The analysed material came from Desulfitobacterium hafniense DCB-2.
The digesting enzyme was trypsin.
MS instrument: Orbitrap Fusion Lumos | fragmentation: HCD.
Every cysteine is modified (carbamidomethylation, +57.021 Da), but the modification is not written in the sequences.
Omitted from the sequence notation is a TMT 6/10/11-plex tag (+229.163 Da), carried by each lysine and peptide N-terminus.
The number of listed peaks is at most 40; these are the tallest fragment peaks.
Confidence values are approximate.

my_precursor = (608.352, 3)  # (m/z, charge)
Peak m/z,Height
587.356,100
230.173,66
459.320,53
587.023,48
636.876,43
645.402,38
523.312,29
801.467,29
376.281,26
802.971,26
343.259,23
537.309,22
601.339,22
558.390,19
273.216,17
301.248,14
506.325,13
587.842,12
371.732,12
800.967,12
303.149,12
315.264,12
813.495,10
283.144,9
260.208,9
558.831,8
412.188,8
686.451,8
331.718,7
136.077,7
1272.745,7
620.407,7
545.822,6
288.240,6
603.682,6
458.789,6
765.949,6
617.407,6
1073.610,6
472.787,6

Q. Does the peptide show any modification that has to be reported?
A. The answer is yes: oxidation on M10.

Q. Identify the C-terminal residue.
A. The residue is lysine (K).

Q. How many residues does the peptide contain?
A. Length: 11 residues.

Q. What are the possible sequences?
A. LYRPANEQVM[+15.9949]K (confidence 99%)

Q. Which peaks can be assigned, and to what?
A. immonium Y = 136.077 | intact tag = 230.173 | internal-PAN = 283.144 | a1 = 315.264 | b3^2+ = 331.718 | b1 = 343.259 | b4-NH3^2+ = 371.732 | y1 = 376.281 | internal-PANE = 412.188 | y2-CH4SO = 459.320 | b6^2+ = 472.787 | b2 = 506.325 | b7^2+ = 537.309 | y3-CH4SO = 558.390 | prec-CH4SO^3+ = 587.023 | prec-CH4SO^3+ 13C = 587.356 | b8^2+ = 601.339 | b3-NH3 = 645.402 | y4-CH4SO = 686.451 | b5-NH3 = 813.495 | b7 = 1073.610

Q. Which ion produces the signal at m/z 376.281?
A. You are looking at y1 at m/z 376.281, which corresponds to the last residue (K), charge 1+.

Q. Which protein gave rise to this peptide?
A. Large ribosomal subunit protein bL20 (rplT, B8FZK2), residues 31 to 41.

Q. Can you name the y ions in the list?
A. y1.